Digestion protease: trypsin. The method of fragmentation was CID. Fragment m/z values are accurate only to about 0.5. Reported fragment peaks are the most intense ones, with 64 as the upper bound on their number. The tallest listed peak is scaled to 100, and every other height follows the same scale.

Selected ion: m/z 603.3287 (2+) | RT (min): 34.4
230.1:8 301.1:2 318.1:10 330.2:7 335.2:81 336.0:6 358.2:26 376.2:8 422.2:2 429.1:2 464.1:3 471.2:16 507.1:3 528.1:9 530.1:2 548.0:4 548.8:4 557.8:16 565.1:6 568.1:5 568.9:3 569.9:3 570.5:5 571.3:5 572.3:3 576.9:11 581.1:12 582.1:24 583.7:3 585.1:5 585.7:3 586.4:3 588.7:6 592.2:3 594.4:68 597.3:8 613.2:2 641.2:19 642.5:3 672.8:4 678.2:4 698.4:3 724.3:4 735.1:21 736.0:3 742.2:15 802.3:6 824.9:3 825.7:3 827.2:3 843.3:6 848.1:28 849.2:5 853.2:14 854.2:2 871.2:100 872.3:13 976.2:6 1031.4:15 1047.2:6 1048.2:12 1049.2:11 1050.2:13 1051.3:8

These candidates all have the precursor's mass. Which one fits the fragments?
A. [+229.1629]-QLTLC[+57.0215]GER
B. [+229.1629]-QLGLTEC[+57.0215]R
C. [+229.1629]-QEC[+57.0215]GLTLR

Answer: B ([+229.1629]-QLGLTEC[+57.0215]R).

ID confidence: 99%
Explained peaks: a1 (330.2), y2 (335.2), b1 (358.2), y3 (464.1), b2 (471.2), b3 (528.1), y4-NH3 (548.0), y4 (565.1), p-H2O++ (594.4), b4 (641.2), y5 (678.2), b5-H2O (724.3), y6 (735.1), y6 isotope (736.0), b5 (742.2), a6 (843.3), y7 (848.1), y7 isotope (849.2), b6-H2O (853.2), b6 (871.2), b6 isotope (872.3), b7 (1031.4)